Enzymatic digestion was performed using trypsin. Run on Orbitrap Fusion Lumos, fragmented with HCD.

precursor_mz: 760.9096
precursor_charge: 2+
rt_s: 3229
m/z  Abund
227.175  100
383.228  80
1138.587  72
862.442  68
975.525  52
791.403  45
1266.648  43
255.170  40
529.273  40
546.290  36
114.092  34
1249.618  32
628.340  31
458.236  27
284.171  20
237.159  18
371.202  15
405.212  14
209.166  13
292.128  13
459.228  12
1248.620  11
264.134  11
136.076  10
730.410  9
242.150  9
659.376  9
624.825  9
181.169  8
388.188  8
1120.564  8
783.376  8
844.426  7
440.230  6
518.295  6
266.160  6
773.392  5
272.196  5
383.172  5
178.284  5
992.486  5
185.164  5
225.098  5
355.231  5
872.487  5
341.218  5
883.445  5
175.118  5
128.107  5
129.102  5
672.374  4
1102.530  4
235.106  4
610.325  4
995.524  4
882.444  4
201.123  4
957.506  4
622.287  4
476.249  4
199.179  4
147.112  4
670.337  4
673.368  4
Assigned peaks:
114.092	a1
129.102	y1-H2O
136.076	immonium Y
147.112	y1
225.098	internal SH
227.175	a2
235.106	internal AY
237.159	b2-H2O
242.150	internal IQ
255.170	b2
264.134	internal QY-CO
266.160	y2-H2O
284.171	y2
292.128	internal QY
355.231	a3
371.202	y3
383.228	b3
405.212	internal IQY
458.236	y4
476.249	internal QYLA
518.295	a4
529.273	y5
546.290	b4
610.325	y6-H2O
624.825	y11-H2O^2+
628.340	y6
659.376	b5
730.410	b6
773.392	y7-H2O
791.403	y7
844.426	y8-H2O
862.442	y8
957.506	y9-H2O
975.525	y9
1138.587	y10
1249.618	y11-NH3
1266.648	y11
ID: [Acetyl]-VIQYLAYVASSHK
Posterior probability: 85%
Could also be: anything else, 15%
Mods: acetylation on the N-terminus; Formula: C71H109N17O20; Matched intensity: 85%; Cleavages seen: 11 of 12; Neutral mass: 1519.805 Da; Order not fixed by the main ion series: V1-I2